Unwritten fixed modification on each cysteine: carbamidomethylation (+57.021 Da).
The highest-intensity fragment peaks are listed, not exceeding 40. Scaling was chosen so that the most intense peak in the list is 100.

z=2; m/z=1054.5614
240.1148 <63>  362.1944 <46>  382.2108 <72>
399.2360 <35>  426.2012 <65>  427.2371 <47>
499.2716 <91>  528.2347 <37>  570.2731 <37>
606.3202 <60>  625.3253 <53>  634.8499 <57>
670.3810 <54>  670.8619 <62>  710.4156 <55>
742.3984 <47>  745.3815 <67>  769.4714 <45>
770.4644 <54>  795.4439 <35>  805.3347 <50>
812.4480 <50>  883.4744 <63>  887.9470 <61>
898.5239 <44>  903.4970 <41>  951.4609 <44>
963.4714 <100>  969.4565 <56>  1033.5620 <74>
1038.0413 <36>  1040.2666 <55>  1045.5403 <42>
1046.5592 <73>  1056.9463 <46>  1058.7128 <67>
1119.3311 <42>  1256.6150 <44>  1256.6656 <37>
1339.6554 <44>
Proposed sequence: AANAVAAAEAELQELPLRDR
Match confidence: 90%
Modified residues: none
Monoisotopic mass: 2107.1022 Da
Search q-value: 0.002
Neutral mass: 2107.108 Da
Peak assignments:
769.4714  y6
898.5239  y7
634.8499  y10^2
670.3810  y11^2
427.2371  b5
969.4565  b11
1339.6554  b14
951.4609  b11-H2O
399.2360  a5
1045.5403  prec-H2O^2

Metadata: Sample source (organism): Adineta vaga. The sample: material: whole animal soluble protein extract. The proteins had been digested by trypsin. Recorded on timsTOF Pro.